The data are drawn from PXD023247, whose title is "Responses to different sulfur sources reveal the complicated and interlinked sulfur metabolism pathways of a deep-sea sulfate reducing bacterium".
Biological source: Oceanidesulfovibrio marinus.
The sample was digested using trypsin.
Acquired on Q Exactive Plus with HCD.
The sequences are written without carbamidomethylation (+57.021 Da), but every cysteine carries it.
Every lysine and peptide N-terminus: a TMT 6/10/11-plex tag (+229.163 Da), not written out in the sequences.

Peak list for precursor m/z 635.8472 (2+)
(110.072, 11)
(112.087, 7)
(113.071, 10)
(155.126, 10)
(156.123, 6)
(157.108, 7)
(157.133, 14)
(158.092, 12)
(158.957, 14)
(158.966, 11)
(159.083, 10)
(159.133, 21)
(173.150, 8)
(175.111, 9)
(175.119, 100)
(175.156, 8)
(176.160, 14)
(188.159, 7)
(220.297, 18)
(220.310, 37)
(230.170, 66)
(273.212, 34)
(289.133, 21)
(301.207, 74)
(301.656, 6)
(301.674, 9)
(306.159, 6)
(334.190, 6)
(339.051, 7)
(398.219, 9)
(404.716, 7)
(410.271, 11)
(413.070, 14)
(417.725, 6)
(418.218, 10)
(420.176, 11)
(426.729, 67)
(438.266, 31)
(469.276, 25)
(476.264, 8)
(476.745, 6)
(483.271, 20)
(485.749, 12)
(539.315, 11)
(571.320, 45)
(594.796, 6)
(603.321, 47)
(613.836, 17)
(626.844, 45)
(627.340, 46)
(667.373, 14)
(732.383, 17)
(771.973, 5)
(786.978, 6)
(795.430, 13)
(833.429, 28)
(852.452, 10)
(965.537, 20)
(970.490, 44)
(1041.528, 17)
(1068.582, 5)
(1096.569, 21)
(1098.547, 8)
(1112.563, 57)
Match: AHTQQGLMR 0.99
Molecular formula: C50[13C]4H92N17[15N]O15S
Backbone bonds with an ion: 8 of 8
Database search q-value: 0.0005
Protein's organism: Oceanidesulfovibrio marinus
Residues whose order the peaks leave open: none
Ions assigned:
175.119 → y1
306.159 → y2
476.264 → y4
732.383 → y6
833.429 → y7
970.490 → y8
485.749 → y8^2+
301.207 → b1
438.266 → b2
539.315 → b3
667.373 → b4
334.190 → b4^2+
795.430 → b5
398.219 → b5^2+
852.452 → b6
426.729 → b6^2+
965.537 → b7
483.271 → b7^2+
1096.569 → b8
157.108 → y1-H2O
158.092 → y1-NH3
289.133 → y2-NH3
476.745 → y8-H2O^2+
417.725 → b6-H2O^2+
418.218 → b6-NH3^2+
273.212 → a1
410.271 → a2
1068.582 → a8
626.844 → prec-H2O^2+
627.340 → prec-NH3^2+
110.072 → imm H
112.087 → imm R-NH3
230.170 → tag ion